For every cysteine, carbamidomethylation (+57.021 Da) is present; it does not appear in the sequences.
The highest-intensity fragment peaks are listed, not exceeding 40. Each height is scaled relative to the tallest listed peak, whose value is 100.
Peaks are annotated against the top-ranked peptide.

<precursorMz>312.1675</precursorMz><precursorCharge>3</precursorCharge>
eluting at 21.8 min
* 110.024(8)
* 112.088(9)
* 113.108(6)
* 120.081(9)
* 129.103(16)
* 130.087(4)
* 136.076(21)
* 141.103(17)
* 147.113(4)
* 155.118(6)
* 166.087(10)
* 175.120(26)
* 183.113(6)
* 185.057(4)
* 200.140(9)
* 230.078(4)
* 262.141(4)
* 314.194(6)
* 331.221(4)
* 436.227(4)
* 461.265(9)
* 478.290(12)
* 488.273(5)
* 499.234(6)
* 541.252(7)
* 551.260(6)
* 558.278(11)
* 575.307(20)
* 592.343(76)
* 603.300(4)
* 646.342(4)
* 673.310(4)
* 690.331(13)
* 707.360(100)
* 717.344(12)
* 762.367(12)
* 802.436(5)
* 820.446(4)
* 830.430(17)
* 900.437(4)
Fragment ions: 175.120 (y1 +R) | 331.221 (y2 +R) | 478.290 (y3 +F) | 707.360 (y5 +DN) | 820.446 (y6 +I) | 314.194 (y2-17) | 461.265 (y3-17) | 575.307 (y4-17) | 690.331 (y5-17) | 802.436 (y6-18) | 200.140 (a2) | 230.078 (internal DN) | 112.088 (imm(R-17)) | 120.081 (imm(F))
Top hit: NIDNFRR
Est. probability: 99%
Molecular formula: C39H63N15O12; Backbone bonds with an ion: 5 of 6; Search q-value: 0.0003; Source protein: Leucine--tRNA ligase (leuS, A0AAE6M7K1); Location: 114-120; Observed mass: 933.481 Da; Order not shown by the fragments: D3-N4

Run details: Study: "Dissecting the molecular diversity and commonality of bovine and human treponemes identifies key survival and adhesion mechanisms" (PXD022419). Experimental condition: material: cell pellet. Digestion protease: trypsin. Acquired on Q Exactive.